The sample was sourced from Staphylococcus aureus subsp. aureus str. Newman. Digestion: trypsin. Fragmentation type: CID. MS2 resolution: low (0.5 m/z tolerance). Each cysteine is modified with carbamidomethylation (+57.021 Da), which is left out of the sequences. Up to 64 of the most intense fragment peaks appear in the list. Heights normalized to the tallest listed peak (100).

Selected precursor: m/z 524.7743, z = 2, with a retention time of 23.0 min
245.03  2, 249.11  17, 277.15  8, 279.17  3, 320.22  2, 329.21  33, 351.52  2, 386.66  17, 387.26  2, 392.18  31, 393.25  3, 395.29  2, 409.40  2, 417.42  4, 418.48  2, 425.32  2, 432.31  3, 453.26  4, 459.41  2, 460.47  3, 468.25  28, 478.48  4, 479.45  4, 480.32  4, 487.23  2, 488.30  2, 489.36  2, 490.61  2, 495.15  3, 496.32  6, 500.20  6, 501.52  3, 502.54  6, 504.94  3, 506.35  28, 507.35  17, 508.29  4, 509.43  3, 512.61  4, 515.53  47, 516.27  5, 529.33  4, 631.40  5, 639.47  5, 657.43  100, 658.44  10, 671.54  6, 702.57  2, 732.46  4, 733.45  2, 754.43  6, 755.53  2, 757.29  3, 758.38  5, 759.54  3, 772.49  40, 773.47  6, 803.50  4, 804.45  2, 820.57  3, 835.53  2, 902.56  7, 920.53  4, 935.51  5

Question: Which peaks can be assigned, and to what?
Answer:
- y5, 657.43
- precursor-H2O++, 515.53
- y6, 772.49
- y5++, 329.21
- b3, 392.18
- y7++, 468.25
- a2, 249.11
- y6++, 386.66
- y5 M+1, 658.44
- b2, 277.15
- b7, 902.56
- b6, 773.47
- y6-H2O, 754.43
- y7, 935.51
- y5-H2O, 639.47
- y3, 432.31
- b3 M+1, 393.25

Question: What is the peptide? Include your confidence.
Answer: IYDPQREK
Estimated probability: 0.99

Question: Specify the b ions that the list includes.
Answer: b2, b3, b6 and b7.